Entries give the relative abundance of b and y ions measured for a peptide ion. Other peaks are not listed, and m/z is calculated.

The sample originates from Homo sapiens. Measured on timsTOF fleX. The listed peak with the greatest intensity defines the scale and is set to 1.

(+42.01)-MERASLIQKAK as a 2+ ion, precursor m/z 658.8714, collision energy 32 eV
530.239,0.725 (b4)
587.388,0.330 (y5)
617.271,0.583 (b5)
700.472,1.000 (y6)
730.355,0.352 (b6)
843.439,0.417 (b7)
858.541,0.736 (y8)
971.498,0.934 (b8)
1099.593,0.659 (b9)
1170.630,0.769 (b10)

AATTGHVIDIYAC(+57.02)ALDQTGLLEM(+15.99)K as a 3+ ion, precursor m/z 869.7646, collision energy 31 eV
294.148,0.469 (y2)
345.177,0.077 (b4)
423.191,0.438 (y3)
536.275,0.646 (y4)
582.302,0.523 (y10 2+)
607.314,0.177 (b12 2+)
638.326,0.377 (b7)
649.359,0.077 (y5)
687.330,0.400 (b13 2+)
697.836,0.546 (y12 2+)
706.380,0.477 (y6)
722.848,0.677 (b14 2+)
733.355,0.346 (y13 2+)
751.410,0.546 (b8)
779.390,0.392 (b15 2+)
807.428,0.577 (y7)
814.887,0.461 (y14 2+)
836.904,1.000 (b16 2+)
866.437,0.431 (b9)
871.429,0.692 (y15 2+)
900.933,0.385 (b17 2+)
928.942,0.461 (y16 2+)
935.487,0.323 (y8)
951.457,0.546 (b18 2+)
979.521,0.485 (b10)
979.967,0.400 (b19 2+)
1036.510,0.446 (b20 2+)
1050.514,0.362 (y9)
1093.052,0.377 (b21 2+)
1142.584,0.192 (b11)
1157.573,0.300 (b22 2+)
1163.598,0.185 (y10)
1234.635,0.069 (y11)
1394.665,0.377 (y12)

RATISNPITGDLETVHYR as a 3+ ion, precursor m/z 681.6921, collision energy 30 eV
329.193,0.400 (b3)
370.706,0.300 (b7 2+)
427.248,0.825 (b8 2+)
442.277,0.433 (b4)
475.241,0.317 (y3)
477.772,0.333 (b9 2+)
529.309,0.100 (b5)
643.352,0.700 (b6)
675.357,0.575 (y5)
700.862,1.000 (y12 2+)
735.383,0.325 (b14 2+)
757.884,0.300 (y13 2+)
804.400,0.450 (y6)
853.489,0.783 (b8)
917.484,0.267 (y7)
1011.558,0.683 (b10)
1089.532,0.267 (y9)
1126.585,0.400 (b11)
1190.580,0.225 (y10)
1368.712,0.217 (b13)

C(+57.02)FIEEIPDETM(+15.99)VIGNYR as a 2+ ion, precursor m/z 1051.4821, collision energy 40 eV
308.106,0.302 (b2)
421.190,0.372 (b3)
509.247,0.450 (y4)
550.233,0.457 (b4)
622.331,0.140 (y5)
679.276,0.899 (b5)
721.399,0.233 (y6)
792.360,0.768 (b6)
868.435,0.310 (y7)
969.482,0.395 (y8)
1098.525,0.163 (y9)
1234.530,0.326 (b10)
1310.604,1.000 (y11)
1423.689,0.364 (y12)
1552.731,0.078 (y13)
1593.718,0.147 (b13)

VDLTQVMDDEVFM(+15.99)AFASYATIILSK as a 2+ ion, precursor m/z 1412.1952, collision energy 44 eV
347.229,0.620 (y3)
460.313,1.000 (y4)
557.293,0.380 (b5)
573.397,0.722 (y5)
656.361,0.329 (b6)
674.445,0.722 (y6)
745.482,0.165 (y7)
787.402,0.684 (b7)
908.545,0.127 (y8)
995.577,0.291 (y9)
1017.456,0.658 (b9)
1066.614,0.544 (y10)
1146.498,0.557 (b10)
1213.683,0.506 (y11)
1245.567,0.114 (b11)
1284.720,0.861 (y12)
1431.755,0.658 (y13)

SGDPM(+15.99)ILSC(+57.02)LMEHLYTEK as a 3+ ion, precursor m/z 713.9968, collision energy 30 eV
395.708,0.788 (y6 2+)
617.260,0.541 (b6)
662.307,0.694 (y10 2+)
705.823,0.600 (y11 2+)
730.344,0.588 (b7)
762.365,0.929 (y12 2+)
790.409,0.565 (y6)
818.907,0.224 (y13 2+)
892.425,0.271 (y14 2+)
919.452,0.129 (y7)
940.951,1.000 (y15 2+)
998.465,0.612 (y16 2+)
1026.976,0.565 (y17 2+)
1323.607,0.471 (y10)

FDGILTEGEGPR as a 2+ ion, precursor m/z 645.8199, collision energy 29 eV
263.103,0.676 (b2)
320.124,0.981 (b3)
433.208,0.876 (b4)
515.257,0.486 (y5)
546.292,0.800 (b5)
644.300,0.590 (y6)
647.340,0.514 (b6)
745.348,1.000 (y7)
858.432,0.705 (y8)
962.447,0.438 (b9)
971.516,0.552 (y9)
1028.537,0.343 (y10)
1143.564,0.105 (y11)

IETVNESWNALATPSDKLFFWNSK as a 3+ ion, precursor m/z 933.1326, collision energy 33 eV
243.134,0.521 (b2)
443.250,0.469 (b4)
681.336,0.908 (y5)
684.851,0.990 (y11 2+)
686.336,0.673 (b6)
735.375,0.877 (y12 2+)
862.954,0.684 (y15 2+)
919.975,0.347 (y16 2+)
928.955,0.745 (b17 2+)
941.488,0.490 (y7)
1013.015,0.623 (y17 2+)
1056.531,0.500 (y18 2+)
1121.052,0.265 (y19 2+)
1178.074,0.479 (y20 2+)
1227.608,0.602 (y21 2+)
1278.132,1.000 (y22 2+)
1342.653,0.765 (y23 2+)
1540.779,0.235 (y13)

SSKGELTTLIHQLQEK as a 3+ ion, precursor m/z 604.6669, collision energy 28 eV
645.357,0.141 (y5)
662.385,1.000 (y11 2+)
703.362,0.656 (b7)
755.417,0.844 (y13 2+)
782.416,0.719 (y6)
917.494,0.219 (b9)

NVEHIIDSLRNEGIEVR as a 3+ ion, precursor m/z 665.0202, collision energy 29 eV
480.220,0.555 (b4)
573.336,0.672 (y5)
586.823,0.504 (y10 2+)
593.304,0.235 (b5)
644.336,0.899 (y11 2+)
700.878,0.378 (y12 2+)
706.388,0.202 (b6)
757.420,0.546 (y13 2+)
821.415,0.277 (b7)
825.950,0.428 (y14 2+)
860.437,1.000 (b15 2+)
890.471,0.471 (y15 2+)

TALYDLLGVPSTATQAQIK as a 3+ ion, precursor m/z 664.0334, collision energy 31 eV
459.293,0.325 (y4)
522.788,1.000 (y10 2+)
564.266,0.387 (b5)
600.833,0.938 (y12 2+)
657.375,0.312 (y13 2+)
677.350,0.600 (b6)
688.399,0.262 (y6)
759.436,0.712 (y7)
847.456,0.575 (b8)
860.484,0.450 (y8)
946.524,0.488 (b9)
947.516,0.262 (y9)
1044.568,0.500 (y10)
1200.658,0.475 (y12)